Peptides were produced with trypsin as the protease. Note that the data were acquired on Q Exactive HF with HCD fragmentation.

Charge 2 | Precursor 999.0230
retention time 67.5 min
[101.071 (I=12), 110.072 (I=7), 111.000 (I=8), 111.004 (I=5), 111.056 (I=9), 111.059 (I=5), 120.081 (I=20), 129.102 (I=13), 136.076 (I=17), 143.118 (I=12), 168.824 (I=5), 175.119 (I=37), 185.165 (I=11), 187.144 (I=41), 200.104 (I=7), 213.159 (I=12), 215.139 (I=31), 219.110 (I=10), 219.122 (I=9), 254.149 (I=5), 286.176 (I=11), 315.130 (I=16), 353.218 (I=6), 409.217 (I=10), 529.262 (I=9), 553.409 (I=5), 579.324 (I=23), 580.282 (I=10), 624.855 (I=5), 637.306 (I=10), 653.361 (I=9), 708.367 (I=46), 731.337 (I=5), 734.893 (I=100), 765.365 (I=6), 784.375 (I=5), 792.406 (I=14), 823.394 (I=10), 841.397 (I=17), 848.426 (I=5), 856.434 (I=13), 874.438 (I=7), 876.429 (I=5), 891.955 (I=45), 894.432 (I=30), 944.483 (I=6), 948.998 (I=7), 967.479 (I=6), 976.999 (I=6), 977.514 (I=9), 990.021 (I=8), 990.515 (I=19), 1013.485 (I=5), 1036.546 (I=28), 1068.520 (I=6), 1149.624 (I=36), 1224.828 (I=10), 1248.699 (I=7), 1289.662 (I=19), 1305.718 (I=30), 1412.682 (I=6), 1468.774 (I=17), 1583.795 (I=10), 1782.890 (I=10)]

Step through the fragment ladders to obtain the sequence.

The neutral mass of the precursor (m/z 999.0230, 2+) is 1996.031 Da.

y series | from C-terminus | start H2O + H+ (19.018):
y1 175.119: +156.101 = R
y3 409.217: +234.098 = a gap (could be A + Y, or F + S, or H + P, in either order)
y5 579.324: +170.107 = a gap (could be A + V, or G + L/I, in either order)
y6 708.367: +129.043 = E
y7 823.394: +115.027 = D
y8 894.432: +71.038 = A
y9 1036.546: +142.114 = K(+14.02)
y10 1149.624: +113.078 = L/I
y11 1248.699: +99.075 = V
y12 1305.718: +57.019 = G
y13 1468.774: +163.056 = Y
y14 1583.795: +115.021 = D
y16 1782.890: +199.095 = a gap (could be A + Q, in either order)
Taking the last y ion from MH+ leaves 214.15 = a gap (could be L/I + T, in either order)

b ions read from the N-terminal end; the starting point is a proton (1.007):
b2 215.139: +214.132 = a gap (could be L/I + T, in either order)
b3 286.176: +71.037 = A
b5 529.262: +243.086 = a gap (could be D + Q, or E + N, or G + W, in either order)
b(n) 1289.662: +760.400 = residues left unassigned

Joining the ladders at b 286.176 and y 1583.795: 128.08 = Q

Putting the steps together: [214.132 Da]AQDYGVLK(me)ADE[170.107 Da][234.098 Da]R. This is not a full sequence. L is written for L/I.

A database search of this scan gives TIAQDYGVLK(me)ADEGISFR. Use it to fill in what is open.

- TI: calculated 214.132, observed 214.132
- GI: calculated 170.106, observed 170.107
- SF: calculated 234.100, observed 234.098
Whole peptide: calculated 1996.027 Da, measured 1996.031.

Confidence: 90%
Fragment matches: y1 = 175.12, y3 = 409.22, y5 = 579.32, y6 = 708.37, y7 = 823.39, y8 = 894.43, y9 = 1036.55, y10 = 1149.62, y11 = 1248.70, y11 2+ = 624.86, y12 = 1305.72, y12 2+ = 653.36, y13 = 1468.77, y13 2+ = 734.89, y14 = 1583.80, y14 2+ = 792.41, y15 2+ = 856.43, y16 = 1782.89, y16 2+ = 891.96, b2 = 215.14, b3 = 286.18, b5 = 529.26, b12 = 1289.66, y8-H2O = 876.43, b7-H2O = 731.34, a2 = 187.14, p-H2O 2+ = 990.02, p-NH3 2+ = 990.52, internal VL-CO = 185.17, internal AQ = 200.10, internal VL = 213.16, internal AQD = 315.13, imm. Q = 101.07, imm. F = 120.08, imm. Y = 136.08